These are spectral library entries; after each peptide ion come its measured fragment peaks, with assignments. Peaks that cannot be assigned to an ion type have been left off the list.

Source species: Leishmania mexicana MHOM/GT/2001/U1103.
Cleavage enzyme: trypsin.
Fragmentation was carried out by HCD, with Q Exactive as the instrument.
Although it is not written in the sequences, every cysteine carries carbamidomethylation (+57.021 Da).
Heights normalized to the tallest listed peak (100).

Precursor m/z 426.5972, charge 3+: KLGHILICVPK
210.124 3 b4-NH3(2+)
226.155 20 y2-H2O
227.138 4 y2-NH3
244.166 100 y2
282.182 8 b3-NH3
308.172 43 int(LGH)
323.207 2 b6-NH3(2+)
331.722 3 b6(2+)
343.234 11 y3
373.189 4 int(ICV)
387.207 24 int(LIC)
388.264 2 b7(2+)
408.273 4 a4
418.255 4 b4-H2O
419.240 28 b4-NH3
421.257 18 int(LGHI)
436.267 51 b4
503.266 12 y4
532.325 18 b5-NH3
549.352 14 b5
575.353 22 y10(2+)
616.351 12 y5
645.416 14 b6-NH3
662.432 13 b6
729.432 11 y6
775.514 4 b7
842.524 4 y7
How sure: 0.99

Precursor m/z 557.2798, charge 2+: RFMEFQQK
257.162 15 y2-H2O
258.145 28 y2-NH3
261.092 2 int(ME)
275.174 2 y2
276.133 8 int(FQ)
287.150 10 b2-NH3
304.177 3 b2
385.219 2 y3-H2O
386.203 8 y3-NH3
407.222 9 a3
435.218 21 b3
536.265 29 a4
547.230 17 b4-NH3
548.764 7 precursor-NH3(2+)
564.259 100 b4
683.333 37 a5
694.303 4 b5-NH3
711.329 60 b5
811.391 45 a6
822.363 4 b6-NH3
839.386 50 b6
939.449 22 a7
967.439 8 b7
968.435 9 b7+i
How sure: 0.99

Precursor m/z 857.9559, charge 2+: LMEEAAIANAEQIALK
217.137 100 a2
245.131 65 b2
256.165 11 int(AAI)
257.124 13 int(ANA)
260.197 15 y2
272.125 12 int(EAA)
312.119 48 int(EEA-H2O)
313.189 7 int(QIA)
315.131 14 int(NAE)
329.147 14 int(AEQ)
330.128 63 int(EEA)
331.235 45 y3
371.193 9 int(EQI)
374.177 20 b3
385.208 8 int(EAAI)
386.167 28 int(ANAE)
390.133 29 int(MEE)
401.165 13 int(EEAA)
442.227 8 int(AEQI)
444.318 30 y4
461.168 10 int(MEEA)
572.375 33 y5
574.259 11 b5
645.287 14 b6
701.414 13 y6
772.454 13 y7
886.500 36 y8
957.535 90 y9
997.457 12 b10-NH3
1070.620 36 y10
1141.646 31 y11
1212.680 24 y12
How sure: 0.99

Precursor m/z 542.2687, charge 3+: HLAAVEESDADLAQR
185.129 3 int(LA)
187.071 7 int(DA)
199.072 9 int(ES-H2O)
200.103 7 int(AQ)
201.123 11 int(VE-CO)
203.066 12 int(SD)
217.082 2 int(ES)
223.155 35 a2
229.118 9 int(VE)
231.098 3 int(EE-CO)
241.081 17 int(EE-H2O)
251.150 61 b2
256.094 2 int(SDA-H2O)
256.165 3 int(LAA)
259.092 9 int(EE)
274.102 3 int(SDA)
286.150 19 y2-NH3
300.156 7 int(AVE)
302.098 8 int(DAD)
303.176 22 y2
304.177 35 b3-H2O
314.099 8 int(ESD-H2O)
322.187 31 b3
332.109 2 int(ESD)
357.185 12 y3-NH3
365.229 3 a4
374.214 66 y3
389.131 3 int(SDAD)
393.224 82 b4
464.298 24 a5
470.271 8 y4-NH3
487.299 100 y4
492.293 76 b5
585.303 3 y5-NH3
593.341 10 a6
602.325 80 y5
621.335 56 b6
656.340 3 y6-NH3
673.363 66 y6
732.369 2 b7-H2O
750.375 18 b7
771.365 2 y7-NH3
788.390 40 y7
819.402 5 b8-H2O
857.405 2 y8-H2O
875.419 34 y8
952.436 10 b9
986.447 8 y9-H2O
1004.465 9 y9
1138.500 5 b11
How sure: 0.99

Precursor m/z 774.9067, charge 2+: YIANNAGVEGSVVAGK
186.088 13 int(AN)
186.124 4 y2-H2O
187.108 5 y2-NH3
204.134 20 y2
229.094 3 int(NN)
249.159 100 a2
275.172 34 y3
277.154 30 b2
299.172 3 int(IAN)
300.129 12 int(ANN)
343.160 4 int(GVEG)
343.199 4 int(GSVV)
348.193 4 b3
374.241 27 y4
413.217 3 int(IANN)
559.250 5 b5-NH3
560.340 6 y6
617.364 29 y7
746.407 28 y8
786.381 27 b8-NH3
845.470 5 y9
902.489 28 y10
973.527 11 y11
1087.562 5 y12
1201.628 5 y13
1272.661 11 y14
How sure: 0.99

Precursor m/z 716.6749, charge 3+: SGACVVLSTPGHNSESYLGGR
185.165 24 int(VL-CO)
195.088 7 int(GH)
198.087 7 b3-H2O
199.108 4 int(TP)
199.144 16 int(VV)
201.124 5 int(LS)
204.079 4 int(AC-CO)
213.160 20 int(VL)
216.098 47 b3
232.075 17 int(AC)
232.111 53 int(CV-CO)
238.118 4 int(TPG-H2O)
252.110 7 int(HN)
256.129 4 int(TPG)
260.107 32 int(CV)
272.135 5 y3-NH3
282.182 5 int(VLS-H2O)
289.095 6 int(GAC)
289.160 26 y3
292.140 16 int(PGH)
300.192 4 int(VLS)
331.143 5 int(ACV)
348.134 15 a4
358.115 4 b4-H2O
359.174 18 int(CVV)
376.128 33 b4
402.247 9 y4
406.184 5 int(PGHN)
447.200 15 a5
475.195 30 b5
560.263 8 y10(2+)
565.311 8 y5
622.259 34 int(PGHNSE)
628.291 7 y12-H2O(2+)
628.792 14 y12-NH3(2+)
637.298 46 y12(2+)
652.341 40 y6
687.822 7 y13(2+)
781.382 20 y7
868.417 64 y8
965.433 18 y9-NH3
982.456 96 y9
1119.516 15 y10
1120.510 17 y10+i
1176.546 32 y11
1273.588 100 y12
1461.681 15 y14
1462.676 20 y14+i
How sure: 0.99